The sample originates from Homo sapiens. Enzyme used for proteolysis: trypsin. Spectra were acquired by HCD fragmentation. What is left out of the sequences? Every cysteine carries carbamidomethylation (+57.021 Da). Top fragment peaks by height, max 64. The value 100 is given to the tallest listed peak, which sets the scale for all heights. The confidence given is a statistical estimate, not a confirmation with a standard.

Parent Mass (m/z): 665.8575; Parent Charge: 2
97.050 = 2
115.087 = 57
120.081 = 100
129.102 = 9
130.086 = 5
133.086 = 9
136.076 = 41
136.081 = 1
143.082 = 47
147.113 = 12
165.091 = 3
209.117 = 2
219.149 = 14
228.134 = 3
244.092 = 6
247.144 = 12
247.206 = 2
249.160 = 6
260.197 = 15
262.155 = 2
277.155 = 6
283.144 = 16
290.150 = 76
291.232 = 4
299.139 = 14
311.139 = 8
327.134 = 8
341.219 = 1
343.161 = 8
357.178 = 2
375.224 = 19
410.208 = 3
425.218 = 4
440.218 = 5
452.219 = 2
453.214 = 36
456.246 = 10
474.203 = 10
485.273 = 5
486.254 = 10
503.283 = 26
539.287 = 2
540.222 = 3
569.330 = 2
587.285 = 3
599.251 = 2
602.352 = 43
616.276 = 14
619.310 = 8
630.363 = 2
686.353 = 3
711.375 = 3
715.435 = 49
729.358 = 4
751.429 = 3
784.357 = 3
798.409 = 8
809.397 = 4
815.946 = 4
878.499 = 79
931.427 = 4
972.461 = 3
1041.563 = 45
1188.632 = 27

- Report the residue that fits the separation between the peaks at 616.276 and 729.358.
  A gap of 113.082 fits leucine or isoleucine (L/I), residue mass 113.084.

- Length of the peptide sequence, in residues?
  10 amino acid residues.

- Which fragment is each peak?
  147.113: y1 +K
260.197: y2 +L
375.224: y3 +D
503.283: y4 +Q
602.352: y5 +V
715.435: y6 +L
878.499: y7 +Y
1041.563: y8 +Y
1188.632: y9 +F
143.082: b1 +(carb)-V
290.150: b2 +F
453.214: b3 +Y
616.276: b4 +Y
729.358: b5 +L
129.102: y1-H2O
130.086: y1-NH3
485.273: y4-H2O
486.254: y4-NH3
115.087: a1
262.155: a2
425.218: a3
228.134: VQ internal
244.092: QD internal
249.160: YL-CO internal
277.155: YL internal
283.144: FY-CO internal
299.139: YY-CO internal
311.139: FY internal
327.134: YY internal
341.219: LVQ internal
343.161: VQD internal
357.178: QDL internal
440.218: YYL internal
456.246: LVQD internal
474.203: FYY internal
539.287: YYLV internal
587.285: FYYL internal
120.081: imm(F)
136.076: imm(Y)

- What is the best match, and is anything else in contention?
  (carb)-VFYYLVQDLK
Est. probability: 99%